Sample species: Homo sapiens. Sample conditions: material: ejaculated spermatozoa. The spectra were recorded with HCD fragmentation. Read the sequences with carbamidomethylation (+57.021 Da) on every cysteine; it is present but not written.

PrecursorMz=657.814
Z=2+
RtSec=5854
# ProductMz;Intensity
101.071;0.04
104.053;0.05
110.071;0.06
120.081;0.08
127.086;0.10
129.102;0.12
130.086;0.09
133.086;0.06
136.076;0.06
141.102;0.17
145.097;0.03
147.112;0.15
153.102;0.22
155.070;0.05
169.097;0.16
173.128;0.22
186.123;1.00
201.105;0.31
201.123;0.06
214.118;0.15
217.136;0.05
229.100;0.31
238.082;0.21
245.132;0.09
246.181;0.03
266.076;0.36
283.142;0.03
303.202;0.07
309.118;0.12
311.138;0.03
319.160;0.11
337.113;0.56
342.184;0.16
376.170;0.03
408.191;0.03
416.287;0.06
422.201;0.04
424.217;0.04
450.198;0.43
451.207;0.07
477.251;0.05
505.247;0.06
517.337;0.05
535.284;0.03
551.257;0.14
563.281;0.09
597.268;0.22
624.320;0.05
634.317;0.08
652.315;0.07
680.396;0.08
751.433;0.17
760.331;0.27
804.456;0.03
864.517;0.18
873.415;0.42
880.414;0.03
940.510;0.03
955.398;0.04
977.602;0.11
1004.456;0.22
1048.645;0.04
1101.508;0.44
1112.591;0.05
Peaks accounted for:
147.112  y1 +K
319.160  y3 +GD
450.198  y4 +M
597.268  y5 +F
760.331  y6 +Y
873.415  y7 +L
1004.456  y8 +M
1101.508  y9 +P
551.257  y9(2+)
214.118  b2 +NV
129.102  y1-H2O
130.086  y1-NH3
186.123  a2
201.105  internal PM-CO
217.136  internal ML-CO
229.100  internal PM
245.132  internal ML
283.142  internal YF-CO
311.138  internal YF
342.184  internal PML
408.191  internal MLY
505.247  internal PMLY
652.315  internal PMLYF
104.053  M immonium
120.081  F immonium
136.076  Y immonium
Candidate: NVPMLYFMGDK
Probability: 99%
Not ruled out: none found
Elemental formula: C60H91N13O16S2; Share of listed intensity explained: 57%; Cleavages seen: 8 of 10; Protein's organism: Homo sapiens